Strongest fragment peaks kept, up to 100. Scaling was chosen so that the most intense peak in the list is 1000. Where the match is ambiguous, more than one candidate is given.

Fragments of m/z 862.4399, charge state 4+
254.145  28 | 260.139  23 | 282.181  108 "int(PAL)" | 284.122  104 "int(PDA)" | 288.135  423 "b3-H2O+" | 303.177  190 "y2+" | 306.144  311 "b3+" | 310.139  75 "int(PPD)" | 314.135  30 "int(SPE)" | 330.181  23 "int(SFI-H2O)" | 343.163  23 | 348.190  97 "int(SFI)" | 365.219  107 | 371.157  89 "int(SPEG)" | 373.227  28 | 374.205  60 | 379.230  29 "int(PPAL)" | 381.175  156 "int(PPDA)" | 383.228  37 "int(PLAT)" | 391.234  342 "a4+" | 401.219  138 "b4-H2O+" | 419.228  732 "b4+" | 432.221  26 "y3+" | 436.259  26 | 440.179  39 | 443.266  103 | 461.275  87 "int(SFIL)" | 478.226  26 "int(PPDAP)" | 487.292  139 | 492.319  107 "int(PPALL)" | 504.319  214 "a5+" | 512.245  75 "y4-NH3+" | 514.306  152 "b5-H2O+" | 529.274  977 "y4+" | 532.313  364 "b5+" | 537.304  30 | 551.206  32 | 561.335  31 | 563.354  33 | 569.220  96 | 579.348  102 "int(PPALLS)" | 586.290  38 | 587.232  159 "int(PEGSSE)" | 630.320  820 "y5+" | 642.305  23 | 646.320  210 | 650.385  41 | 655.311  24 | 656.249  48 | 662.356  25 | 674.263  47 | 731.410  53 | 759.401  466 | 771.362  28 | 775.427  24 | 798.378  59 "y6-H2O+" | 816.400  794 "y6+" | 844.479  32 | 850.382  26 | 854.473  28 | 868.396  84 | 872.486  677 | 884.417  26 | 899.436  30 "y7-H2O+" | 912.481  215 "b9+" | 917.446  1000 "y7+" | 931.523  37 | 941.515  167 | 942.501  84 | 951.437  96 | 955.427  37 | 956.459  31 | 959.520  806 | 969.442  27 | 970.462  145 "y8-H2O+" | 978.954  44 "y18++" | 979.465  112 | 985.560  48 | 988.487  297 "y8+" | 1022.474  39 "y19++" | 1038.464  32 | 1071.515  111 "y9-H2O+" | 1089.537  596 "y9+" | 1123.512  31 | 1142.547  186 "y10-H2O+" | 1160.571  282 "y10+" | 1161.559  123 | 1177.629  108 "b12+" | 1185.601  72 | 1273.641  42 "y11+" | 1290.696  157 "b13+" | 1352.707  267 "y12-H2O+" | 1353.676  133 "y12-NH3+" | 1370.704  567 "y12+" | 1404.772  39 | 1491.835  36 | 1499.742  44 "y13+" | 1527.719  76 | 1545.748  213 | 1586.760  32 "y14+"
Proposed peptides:
- ASFILPPDAPPALLSPEGSSEPLATATWTPEQR - high, 99%
Modifications: none | Calculated mass: 3445.7406 Da | Explained intensity: 70% | Bonds covered: 21 of 32 | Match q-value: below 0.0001 | Stretches of unproven order: A1-F3, P6-A9, P10-A12, P16-S19, Q32-R33

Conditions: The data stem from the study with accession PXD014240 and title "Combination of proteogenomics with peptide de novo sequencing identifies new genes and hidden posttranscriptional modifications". The sample was taken from Sordaria macrospora. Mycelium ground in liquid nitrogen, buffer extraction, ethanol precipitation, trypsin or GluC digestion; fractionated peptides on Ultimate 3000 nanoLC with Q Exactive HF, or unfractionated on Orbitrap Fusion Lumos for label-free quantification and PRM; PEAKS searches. Experimental condition: strain: R19027 (wild type); genotype: wild type; genome: PRJNA391581; material: mycelium; time: 7 days; medium: BMM liquid medium; method: trypsin digestion, pH 8. The proteins were cleaved with trypsin.